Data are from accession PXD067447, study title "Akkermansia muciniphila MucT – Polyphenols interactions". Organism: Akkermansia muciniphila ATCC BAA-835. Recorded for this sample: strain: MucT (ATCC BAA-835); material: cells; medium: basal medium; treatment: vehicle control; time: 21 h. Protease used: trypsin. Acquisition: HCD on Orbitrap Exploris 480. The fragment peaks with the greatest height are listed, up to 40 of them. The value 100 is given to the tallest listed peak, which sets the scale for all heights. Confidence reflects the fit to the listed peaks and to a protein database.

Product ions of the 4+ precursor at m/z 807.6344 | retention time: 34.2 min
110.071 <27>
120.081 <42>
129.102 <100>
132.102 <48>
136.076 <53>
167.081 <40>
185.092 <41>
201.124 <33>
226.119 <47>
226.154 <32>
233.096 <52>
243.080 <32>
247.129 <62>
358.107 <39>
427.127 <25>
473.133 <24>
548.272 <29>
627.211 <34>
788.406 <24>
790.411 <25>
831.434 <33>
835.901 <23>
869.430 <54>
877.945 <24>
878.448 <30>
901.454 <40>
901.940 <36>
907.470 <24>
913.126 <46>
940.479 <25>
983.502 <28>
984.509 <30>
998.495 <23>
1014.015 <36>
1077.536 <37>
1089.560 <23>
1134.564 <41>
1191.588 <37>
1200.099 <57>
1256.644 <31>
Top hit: EMDDPGAIGTDVPKPPKPAPARSDDFFEDI
Confidence: 0.60
Fragment annotation:
110.071 <27> = unassigned
120.081 <42> = imm F
129.102 <100> = unassigned
132.102 <48> = y1
136.076 <53> = unassigned
167.081 <40> = unassigned
185.092 <41> = unassigned
201.124 <33> = unassigned
226.119 <47> = PGA internal
226.154 <32> = PK internal
233.096 <52> = a2
243.080 <32> = b2-H2O
247.129 <62> = y2
358.107 <39> = b3-H2O
427.127 <25> = unassigned
473.133 <24> = b4-H2O
548.272 <29> = unassigned
627.211 <34> = b6-H2O
788.406 <24> = unassigned
790.411 <25> = unassigned
831.434 <33> = unassigned
835.901 <23> = unassigned
869.430 <54> = unassigned
877.945 <24> = unassigned
878.448 <30> = unassigned
901.454 <40> = unassigned
901.940 <36> = unassigned
907.470 <24> = unassigned
913.126 <46> = y26^3
940.479 <25> = unassigned
983.502 <28> = unassigned
984.509 <30> = unassigned
998.495 <23> = b20-H2O^2
1014.015 <36> = y18^2
1077.536 <37> = unassigned
1089.560 <23> = unassigned
1134.564 <41> = unassigned
1191.588 <37> = y22-NH3^2
1200.099 <57> = y22^2
1256.644 <31> = y23^2